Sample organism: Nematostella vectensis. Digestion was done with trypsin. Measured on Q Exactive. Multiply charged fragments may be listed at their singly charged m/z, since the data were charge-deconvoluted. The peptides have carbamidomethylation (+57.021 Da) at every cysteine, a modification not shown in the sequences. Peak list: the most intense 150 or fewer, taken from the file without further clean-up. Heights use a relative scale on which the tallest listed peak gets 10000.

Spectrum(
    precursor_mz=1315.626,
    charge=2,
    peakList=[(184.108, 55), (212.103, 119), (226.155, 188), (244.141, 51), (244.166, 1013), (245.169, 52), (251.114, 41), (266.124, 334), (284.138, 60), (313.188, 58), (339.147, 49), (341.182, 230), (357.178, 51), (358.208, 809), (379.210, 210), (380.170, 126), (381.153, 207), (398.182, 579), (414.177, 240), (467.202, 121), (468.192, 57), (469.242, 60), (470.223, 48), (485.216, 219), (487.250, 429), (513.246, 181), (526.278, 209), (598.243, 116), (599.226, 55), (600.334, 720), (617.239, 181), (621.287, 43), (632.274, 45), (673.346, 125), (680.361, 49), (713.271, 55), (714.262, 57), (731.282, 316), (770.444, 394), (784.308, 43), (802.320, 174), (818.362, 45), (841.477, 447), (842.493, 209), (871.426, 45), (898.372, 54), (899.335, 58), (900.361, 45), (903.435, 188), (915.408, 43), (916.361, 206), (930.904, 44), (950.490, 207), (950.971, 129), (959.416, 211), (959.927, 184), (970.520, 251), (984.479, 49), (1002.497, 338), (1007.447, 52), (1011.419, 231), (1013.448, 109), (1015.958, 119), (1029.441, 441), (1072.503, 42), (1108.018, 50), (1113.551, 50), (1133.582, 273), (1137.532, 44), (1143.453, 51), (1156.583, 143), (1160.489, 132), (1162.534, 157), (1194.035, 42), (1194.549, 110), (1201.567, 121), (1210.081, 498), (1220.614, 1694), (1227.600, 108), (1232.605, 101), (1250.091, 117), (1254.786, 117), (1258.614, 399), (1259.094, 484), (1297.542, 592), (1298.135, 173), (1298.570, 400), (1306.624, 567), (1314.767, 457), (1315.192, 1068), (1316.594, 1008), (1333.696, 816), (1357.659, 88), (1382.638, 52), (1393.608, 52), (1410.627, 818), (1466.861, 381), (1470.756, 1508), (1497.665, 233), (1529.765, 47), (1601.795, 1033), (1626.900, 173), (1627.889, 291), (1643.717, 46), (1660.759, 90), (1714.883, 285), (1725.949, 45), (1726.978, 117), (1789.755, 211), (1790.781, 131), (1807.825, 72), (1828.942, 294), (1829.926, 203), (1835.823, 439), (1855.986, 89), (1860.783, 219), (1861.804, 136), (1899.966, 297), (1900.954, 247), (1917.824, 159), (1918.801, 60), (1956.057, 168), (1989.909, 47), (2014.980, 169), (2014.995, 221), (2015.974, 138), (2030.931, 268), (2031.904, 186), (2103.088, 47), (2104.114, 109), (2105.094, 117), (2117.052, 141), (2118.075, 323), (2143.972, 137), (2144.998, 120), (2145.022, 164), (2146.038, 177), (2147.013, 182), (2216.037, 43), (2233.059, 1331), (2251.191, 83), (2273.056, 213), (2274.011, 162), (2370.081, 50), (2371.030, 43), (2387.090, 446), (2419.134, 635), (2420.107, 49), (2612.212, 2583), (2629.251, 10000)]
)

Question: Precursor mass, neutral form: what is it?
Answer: M = (m/z − 1.00728) × 2 = 2629.237 Da.

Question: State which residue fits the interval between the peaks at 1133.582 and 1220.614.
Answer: Here the gap is 87.032, a match for serine (S) with its residue mass of 87.032.

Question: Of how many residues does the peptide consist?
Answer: A total of 23 residues.

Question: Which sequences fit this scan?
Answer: NPWSMDANLMHISYEAGILENPK - very high, 99%

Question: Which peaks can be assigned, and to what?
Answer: 1220.614 [y11]; 1470.756 [y13]; 2233.059 [y20]; 1601.795 [y14]; 244.166 [y2]; 1410.627 [b12]; 1333.696 [y12]; 358.208 [y3]; 600.334 [y5]; 2419.134 [y21]; 1297.542 [b11]; 398.182 [b3]; 1306.624 [precursor-H2O(2+)]; 1210.081 [y21(2+)]; 841.477 [y8]; 2387.090 [b21]; 1029.441 [b9]; 487.250 [y4]; 1258.614 [y22(2+)]; 770.444 [y7]; 731.282 [b6]; 1899.966 [y17]; 1828.942 [y16]; 1714.883 [y15]; 1133.582 [y10]; 2030.931 [b18]; 970.520 [y9]; 1900.954 [y17+i]; 1497.665 [b13]; 341.182 [y3-NH3]; 2014.995 [y18]; 485.216 [b4]; 1860.783 [b16]; 2273.056 [b20]; 1789.755 [b15]; 959.416 [b17(2+)]; 950.490 [y17(2+)]; 381.153 [b3-NH3]; 916.361 [b8]; 226.155 [y2-H2O]; 959.927 [b17(2+)+i]; 617.239 [internal PWSMD]; 802.320 [b7]; 1917.824 [b17]; 2143.972 [b19]; 1160.489 [b10]; 380.170 [b3-H2O]; 467.202 [b4-H2O]; 1201.567 [y21-NH3(2+)]; 1015.958 [b18(2+)]; 212.103 [b2]; 1250.091 [y22-NH3(2+)]; 598.243 [b5-H2O]; 284.138 [internal PW]; 469.242 [y4-H2O]; 899.335 [b8-NH3]; 468.192 [b4-NH3]; 714.262 [b6-NH3]; 713.271 [b6-H2O]; 599.226 [b5-NH3]; 184.108 [a2]; 1007.447 [b18-NH3(2+)]; 1393.608 [b12-NH3]; 245.169 [y2+i]; 1382.638 [a12]; 357.178 [internal LEN]; 1143.453 [b10-NH3]; 1108.018 [y20-H2O(2+)]; 470.223 [y4-NH3]; 1643.717 [b14-NH3]; 930.904 [b16(2+)]; 784.308 [b7-H2O]; 2216.037 [y20-NH3]; 1194.035 [b21(2+)]; 1072.503 [b19(2+)]

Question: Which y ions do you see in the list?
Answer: y2, y3, y4, y5, y7, y8, y9, y10, y11, y12, y13, y14, y15, y16, y17, y18, y20, y21 and y22.

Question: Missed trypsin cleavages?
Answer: No site was missed.